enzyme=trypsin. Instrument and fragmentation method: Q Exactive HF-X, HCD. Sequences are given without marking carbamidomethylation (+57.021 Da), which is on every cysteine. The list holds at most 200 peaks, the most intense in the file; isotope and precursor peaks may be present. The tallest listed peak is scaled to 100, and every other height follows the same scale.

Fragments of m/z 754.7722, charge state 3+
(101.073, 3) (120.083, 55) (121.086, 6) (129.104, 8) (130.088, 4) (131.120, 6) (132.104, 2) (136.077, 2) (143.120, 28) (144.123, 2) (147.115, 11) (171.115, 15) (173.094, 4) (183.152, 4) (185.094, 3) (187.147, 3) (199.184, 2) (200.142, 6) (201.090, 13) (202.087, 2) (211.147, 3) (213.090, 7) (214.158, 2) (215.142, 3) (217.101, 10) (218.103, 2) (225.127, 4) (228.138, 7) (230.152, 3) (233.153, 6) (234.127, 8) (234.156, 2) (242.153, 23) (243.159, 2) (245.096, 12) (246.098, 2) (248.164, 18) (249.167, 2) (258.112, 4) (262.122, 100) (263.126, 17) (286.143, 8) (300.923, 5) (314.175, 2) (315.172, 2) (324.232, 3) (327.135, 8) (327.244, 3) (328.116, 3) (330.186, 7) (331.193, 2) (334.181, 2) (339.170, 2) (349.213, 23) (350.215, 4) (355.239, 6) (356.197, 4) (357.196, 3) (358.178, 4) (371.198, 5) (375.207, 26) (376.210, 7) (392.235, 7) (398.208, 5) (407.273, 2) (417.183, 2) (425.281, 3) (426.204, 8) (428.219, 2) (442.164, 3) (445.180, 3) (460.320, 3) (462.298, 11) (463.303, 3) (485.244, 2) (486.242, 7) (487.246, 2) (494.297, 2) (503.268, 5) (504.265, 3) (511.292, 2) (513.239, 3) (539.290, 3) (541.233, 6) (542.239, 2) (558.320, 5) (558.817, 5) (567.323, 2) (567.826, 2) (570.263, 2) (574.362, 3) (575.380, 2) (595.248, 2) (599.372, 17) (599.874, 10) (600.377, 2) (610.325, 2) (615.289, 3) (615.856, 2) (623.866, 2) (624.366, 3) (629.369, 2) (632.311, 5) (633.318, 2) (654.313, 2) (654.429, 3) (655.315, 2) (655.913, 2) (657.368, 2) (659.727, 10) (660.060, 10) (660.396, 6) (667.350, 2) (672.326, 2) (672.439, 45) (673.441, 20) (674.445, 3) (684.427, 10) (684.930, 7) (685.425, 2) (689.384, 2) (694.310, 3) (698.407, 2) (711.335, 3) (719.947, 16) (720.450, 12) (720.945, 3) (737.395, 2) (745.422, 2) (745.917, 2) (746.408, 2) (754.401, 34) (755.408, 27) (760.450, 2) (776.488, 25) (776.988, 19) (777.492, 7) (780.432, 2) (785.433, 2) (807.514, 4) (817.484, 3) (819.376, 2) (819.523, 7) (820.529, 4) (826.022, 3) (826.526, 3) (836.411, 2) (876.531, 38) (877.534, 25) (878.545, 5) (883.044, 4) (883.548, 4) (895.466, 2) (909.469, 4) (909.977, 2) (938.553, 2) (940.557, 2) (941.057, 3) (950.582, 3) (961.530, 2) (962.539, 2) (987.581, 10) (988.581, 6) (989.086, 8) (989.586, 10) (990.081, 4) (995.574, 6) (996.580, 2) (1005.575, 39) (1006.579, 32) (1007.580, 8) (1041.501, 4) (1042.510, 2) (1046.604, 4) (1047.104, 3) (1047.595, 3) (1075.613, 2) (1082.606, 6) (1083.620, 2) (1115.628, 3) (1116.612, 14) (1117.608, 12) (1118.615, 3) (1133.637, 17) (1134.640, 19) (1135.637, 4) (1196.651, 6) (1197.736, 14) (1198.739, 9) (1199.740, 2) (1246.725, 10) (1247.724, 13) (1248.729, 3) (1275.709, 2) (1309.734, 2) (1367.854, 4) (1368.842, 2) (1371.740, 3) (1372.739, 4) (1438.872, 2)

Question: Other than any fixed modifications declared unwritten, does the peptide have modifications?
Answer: Modifications to report: none.

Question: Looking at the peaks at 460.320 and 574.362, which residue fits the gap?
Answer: A gap of 114.042 fits asparagine (N), residue mass 114.043.

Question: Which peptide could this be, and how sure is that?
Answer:
- GIDPDNVLAGLPIGIKDNIVTK (prob. 0.99)

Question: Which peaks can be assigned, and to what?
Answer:
129.104,y1-H2O+
130.088,y1-NH3+
143.120,a2+
144.123,a2+ iso1
147.115,y1+
171.115,b2+
230.152,y2-H2O+
242.153,int LAG
243.159,int LAG iso1
248.164,y2+
249.167,y2+ iso1
286.143,b3+
324.232,int LPI
327.135,int PDN
328.116,int DPD
355.239,int LAGL
358.178,int KDN
426.204,int PDNV
442.164,int DPDN
460.320,y4+
494.297,y9++
539.290,int PDNVL
574.362,y5+
595.248,b6-NH3+
599.372,y11++
599.874,y11++ iso1
600.377,y11++ iso2
610.325,int PDNVLA
655.913,y12++
659.727,y19+++
660.060,y19+++ iso1
660.396,y19+++ iso2
684.427,y13++
684.930,y13++ iso1
685.425,y13++ iso2
694.310,b7-NH3+
711.335,b7+
719.947,y14++
720.450,y14++ iso1
776.488,y15++
776.988,y15++ iso1
777.492,y15++ iso2
817.484,y7+
826.022,y16++
826.526,y16++ iso1
883.044,y17++
883.548,y17++ iso1
895.466,b9+
940.557,y18++
941.057,y18++ iso1
989.086,y19++
989.586,y19++ iso1
990.081,y19++ iso2
1046.604,y20++
1047.104,y20++ iso1
1197.736,y11+
1198.739,y11+ iso1
1199.740,y11+ iso2
1247.724,a13+
1248.729,a13+ iso1
1275.709,b13+
1367.854,y13+
1438.872,y14+
Likely also present: FNLQEGFPLLTTK (2+, m/z 754.42): b2+ 262.122, y3+ 349.213, b3+ 375.207, y4+ 462.298, b4+ 503.268, y5+ 575.380, b5+ 632.311, y6+ 672.439, b7+ 836.411, y8+ 876.531, y9+ 1005.575, y10+ 1133.637, y11+ 1246.725